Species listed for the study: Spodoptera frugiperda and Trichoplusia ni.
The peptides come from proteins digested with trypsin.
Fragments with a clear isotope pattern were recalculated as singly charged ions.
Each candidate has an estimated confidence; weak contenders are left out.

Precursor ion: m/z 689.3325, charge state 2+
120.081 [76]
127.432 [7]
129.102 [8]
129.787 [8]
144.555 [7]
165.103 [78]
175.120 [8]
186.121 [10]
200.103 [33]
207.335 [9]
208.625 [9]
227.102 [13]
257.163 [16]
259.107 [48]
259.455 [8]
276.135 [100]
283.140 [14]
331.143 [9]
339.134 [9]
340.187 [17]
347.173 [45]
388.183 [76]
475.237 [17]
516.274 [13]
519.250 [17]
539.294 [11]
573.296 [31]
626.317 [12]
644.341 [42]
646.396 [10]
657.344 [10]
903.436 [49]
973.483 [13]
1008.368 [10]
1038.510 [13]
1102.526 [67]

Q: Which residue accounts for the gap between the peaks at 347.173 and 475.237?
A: The spacing comes out at 128.064. That corresponds to glutamine (Q), residue mass 128.059.

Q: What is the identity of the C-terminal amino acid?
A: S, serine.

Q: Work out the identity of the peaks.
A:
y4 388.183
y5 516.274
y6 573.296
y7 644.341
y9 903.436
y11 1102.526
b2 276.135
b3 347.173
b4 475.237
y7-H2O 626.317
b2-NH3 259.107
internal QA 200.103
internal AGK 257.163
internal PNA 283.140
internal AQM 331.143
F immonium 120.081

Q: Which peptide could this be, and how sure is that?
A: {"FQAQMQAGKPNAS": "99%"}

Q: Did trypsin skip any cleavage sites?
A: It has none.